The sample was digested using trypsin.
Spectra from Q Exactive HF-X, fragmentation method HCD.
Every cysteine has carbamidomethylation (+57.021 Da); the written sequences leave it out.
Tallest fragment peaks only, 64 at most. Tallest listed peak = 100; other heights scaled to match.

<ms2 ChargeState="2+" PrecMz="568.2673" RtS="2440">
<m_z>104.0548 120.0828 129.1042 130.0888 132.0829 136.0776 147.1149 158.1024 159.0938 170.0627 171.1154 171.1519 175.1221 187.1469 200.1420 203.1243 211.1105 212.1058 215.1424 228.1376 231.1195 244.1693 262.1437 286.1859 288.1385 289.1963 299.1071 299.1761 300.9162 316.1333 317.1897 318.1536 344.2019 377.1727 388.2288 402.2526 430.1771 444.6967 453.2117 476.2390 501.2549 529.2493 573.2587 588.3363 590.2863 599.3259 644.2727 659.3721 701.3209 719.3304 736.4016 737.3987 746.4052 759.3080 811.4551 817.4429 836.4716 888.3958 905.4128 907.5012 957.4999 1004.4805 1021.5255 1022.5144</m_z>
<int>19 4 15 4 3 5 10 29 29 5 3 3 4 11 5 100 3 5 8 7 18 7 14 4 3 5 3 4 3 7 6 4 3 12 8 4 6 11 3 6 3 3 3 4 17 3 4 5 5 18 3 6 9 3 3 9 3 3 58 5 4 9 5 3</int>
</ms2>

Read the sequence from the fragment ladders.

The neutral mass is 1134.520 Da for the 2+ precursor at m/z 568.2673.

y series, read from the C-terminus, starting from water plus a proton (19.018):
y1 147.1149: +128.0971 = K
y2 262.1437: +115.0288 = D
y3 377.1727: +115.0290 = D
y4 476.2390: +99.0663 = V
y5 590.2863: +114.0473 = N
y6 719.3304: +129.0441 = E
y7 905.4128: +186.0824 = W
y8 1004.4805: +99.0677 = V
From the last y ion up to MH+: 131.05 = M

MVWENVDDK is the matched peptide, and its calculated mass is 1134.502 Da.

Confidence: very strong, 99%
Fragment assignments:
ion	m/z
M immonium	104.0548
y1-H2O	129.1042
y1-NH3	130.0888
y1	147.1149
W immonium	159.0938
a2	203.1243
b2	231.1195
y2	262.1437
internal-WE-CO	288.1385
internal-WE	316.1333
y3	377.1727
internal-WEN	430.1771
y7-NH3++	444.6967
y7++	453.2117
y4	476.2390
internal-VWEN	529.2493
y5-NH3	573.2587
y5	590.2863
y6-H2O	701.3209
y6	719.3304
y7	905.4128
y8	1004.4805